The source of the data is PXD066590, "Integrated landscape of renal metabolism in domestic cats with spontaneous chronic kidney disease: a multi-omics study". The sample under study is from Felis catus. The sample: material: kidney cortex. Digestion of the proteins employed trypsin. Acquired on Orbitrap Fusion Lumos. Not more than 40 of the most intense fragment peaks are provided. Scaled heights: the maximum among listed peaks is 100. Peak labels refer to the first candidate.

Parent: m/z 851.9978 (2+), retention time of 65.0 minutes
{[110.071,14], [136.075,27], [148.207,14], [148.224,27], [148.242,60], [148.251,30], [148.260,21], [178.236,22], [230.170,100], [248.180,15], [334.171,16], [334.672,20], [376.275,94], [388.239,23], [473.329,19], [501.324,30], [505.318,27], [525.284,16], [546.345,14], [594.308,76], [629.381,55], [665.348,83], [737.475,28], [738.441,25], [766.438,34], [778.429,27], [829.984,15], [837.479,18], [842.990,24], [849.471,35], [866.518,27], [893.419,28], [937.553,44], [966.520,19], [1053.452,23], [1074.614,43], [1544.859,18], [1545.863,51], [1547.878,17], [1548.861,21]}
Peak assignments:
mz,ion
376.275,y1+
737.475,y4+
866.518,y5+
937.553,y6+
1074.614,y7+
388.239,b2+
501.324,b3+
629.381,b4+
766.438,b5+
837.479,b6+
966.520,b7+
525.284,b8-H2O++
473.329,a3+
738.441,a5+
842.990,p-H2O++
110.071,immonium H
230.170,cleaved tag
Top candidate: [TMT6plex]-GTLQHAETFLK[TMT6plex]
Match confidence: firm
Mods: a TMT 6/10/11-plex tag on the N-terminus and a TMT 6/10/11-plex tag on K11 | Calculated mass: 1701.9820 Da | Error: -0.5 ppm | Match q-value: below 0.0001 | From protein: Cystathionine gamma-lyase (CTH, A0ABI7Y2U1) | Organism: Felis catus | Order not shown by the fragments: G1-T2, T8-L10